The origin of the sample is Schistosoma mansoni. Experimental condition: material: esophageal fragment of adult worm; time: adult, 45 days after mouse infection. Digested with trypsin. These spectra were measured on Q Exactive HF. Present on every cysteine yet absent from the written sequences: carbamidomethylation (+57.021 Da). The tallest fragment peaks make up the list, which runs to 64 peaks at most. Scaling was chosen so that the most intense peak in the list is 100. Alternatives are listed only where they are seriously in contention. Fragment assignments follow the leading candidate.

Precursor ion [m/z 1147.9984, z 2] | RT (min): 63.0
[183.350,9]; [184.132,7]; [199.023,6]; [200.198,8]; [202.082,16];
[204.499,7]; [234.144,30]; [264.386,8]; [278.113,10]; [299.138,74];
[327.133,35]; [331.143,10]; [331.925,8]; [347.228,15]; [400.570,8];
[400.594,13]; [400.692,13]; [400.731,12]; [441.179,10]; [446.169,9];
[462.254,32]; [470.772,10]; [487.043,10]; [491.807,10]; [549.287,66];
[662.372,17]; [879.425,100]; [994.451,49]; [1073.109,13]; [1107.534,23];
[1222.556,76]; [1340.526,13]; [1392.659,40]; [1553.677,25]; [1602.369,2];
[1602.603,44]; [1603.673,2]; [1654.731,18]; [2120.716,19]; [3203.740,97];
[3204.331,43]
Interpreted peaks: 202.082: NS internal | 234.144: y2 | 278.113: YN internal | 299.138: a2 | 327.133: b2 | 331.143: CGL internal | 347.228: y3 | 441.179: b3 | 446.169: CGLD internal | 462.254: y4 | 549.287: y5 | 662.372: y6 | 879.425: y8 | 994.451: y9 | 1107.534: y10 | 1222.556: y11 | 1392.659: y13
Call: YYNSNTCGLDIDGCLSDLSK
Reliability: near certain
Lower-ranked matches: -
Mods: only the fixed ones; Chemical formula: C95H147N25O37S2; Calculated monoisotopic mass: 2293.9831 Da; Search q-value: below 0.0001; Measured neutral mass: 2293.982 Da; Order not fixed by the main ion series: S4-C7, G8-L9, G13-C14, S19-K20